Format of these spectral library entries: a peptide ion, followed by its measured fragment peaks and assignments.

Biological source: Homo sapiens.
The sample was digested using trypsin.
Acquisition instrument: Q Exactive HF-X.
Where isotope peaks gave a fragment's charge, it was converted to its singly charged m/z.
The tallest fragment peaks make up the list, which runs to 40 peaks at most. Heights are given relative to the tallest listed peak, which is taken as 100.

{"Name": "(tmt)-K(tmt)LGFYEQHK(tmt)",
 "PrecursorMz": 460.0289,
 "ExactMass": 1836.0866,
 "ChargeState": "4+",
 "mz_array": [101.071, 102.055, 110.071, 120.081, 136.076, 158.093, 175.119, 221.104, 230.171, 248.181, 376.277, 389.252, 402.256, 438.808, 442.324, 452.806, 494.818, 513.336, 546.301, 602.888, 623.385, 624.367, 757.535, 833.510, 877.612, 905.607, 989.632, 1039.674, 1064.631, 1067.668, 1068.644, 1102.718, 1148.714, 1169.719, 1197.715, 1214.740, 1221.754, 1223.762, 1334.852, 1378.880],
 "intensity_array": [4, 5, 39, 8, 17, 4, 19, 4, 43, 4, 38, 15, 5, 11, 4, 12, 10, 24, 4, 3, 3, 9, 19, 4, 14, 16, 38, 18, 6, 16, 3, 6, 4, 9, 15, 6, 39, 25, 7, 100],
 "assignment": ["imm. Q", "imm. E", "imm. H", "imm. F", "imm. Y", "", "", "", "tag ion", "", "y1", "", "", "", "", "b4++", "", "y2", "", "", "y3-H2O", "y3-NH3", "b3", "", "", "", "", "a5", "", "b5", "", "", "", "", "", "", "", "", "", ""]}
Probability correct: 99%

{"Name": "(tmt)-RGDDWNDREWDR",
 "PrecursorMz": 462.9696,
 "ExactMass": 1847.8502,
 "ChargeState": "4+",
 "mz_array": [112.087, 115.087, 159.092, 175.119, 214.176, 230.171, 231.156, 243.672, 248.182, 273.119, 290.147, 376.277, 476.227, 558.322, 587.259, 601.364, 656.322, 673.349, 761.371, 831.434, 930.660, 973.471, 990.442, 1088.498, 1105.527, 1176.521, 1209.534, 1291.550, 1358.901, 1674.751, 1838.140, 1844.165, 1847.155, 1848.860, 1924.229, 1994.261, 1999.277, 2080.353, 2152.390, 2155.399],
 "intensity_array": [15, 9, 67, 79, 11, 76, 16, 23, 33, 10, 13, 15, 23, 56, 10, 31, 17, 100, 33, 15, 18, 11, 20, 26, 9, 30, 14, 9, 31, 10, 22, 10, 11, 47, 10, 62, 87, 12, 91, 65],
 "assignment": ["imm. R-NH3", "", "imm. W", "y1", "", "tag ion", "", "", "", "y2-NH3", "y2", "", "y3", "b3", "y4-H2O", "", "b4-NH3", "b4", "y5", "", "", "b6", "y7", "b7", "", "y8", "", "y9", "", "b11", "", "", "", "p", "", "", "", "", "", ""]}
Probability correct: 99%

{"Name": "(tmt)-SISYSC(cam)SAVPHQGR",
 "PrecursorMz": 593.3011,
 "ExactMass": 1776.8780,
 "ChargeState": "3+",
 "mz_array": [101.071, 102.055, 110.072, 112.087, 133.043, 136.076, 175.119, 230.171, 235.120, 249.133, 301.208, 317.203, 360.200, 400.278, 430.288, 483.314, 497.259, 499.309, 501.325, 517.320, 577.286, 602.373, 612.358, 630.368, 647.395, 649.292, 680.384, 693.380, 749.405, 758.427, 762.377, 764.420, 767.416, 815.448, 818.427, 836.437, 851.452, 996.469, 1014.480, 1085.518],
 "intensity_array": [37, 53, 37, 47, 45, 78, 38, 73, 63, 37, 37, 23, 35, 78, 27, 49, 34, 42, 70, 100, 23, 21, 34, 85, 18, 40, 88, 21, 37, 22, 17, 17, 68, 78, 18, 25, 24, 18, 24, 20],
 "assignment": ["imm. Q", "", "imm. H", "imm. R-NH3", "imm. C(cam)", "imm. Y", "y1", "tag ion", "internal PH", "y4++", "", "b1", "y3", "", "b2", "", "y4", "b3-H2O", "", "b3", "y5-NH3", "", "", "", "", "", "b4", "y6", "b5-H2O", "", "", "y7", "b5", "", "", "", "y8", "b7-H2O", "b7", "b8"]}
Probability correct: 99%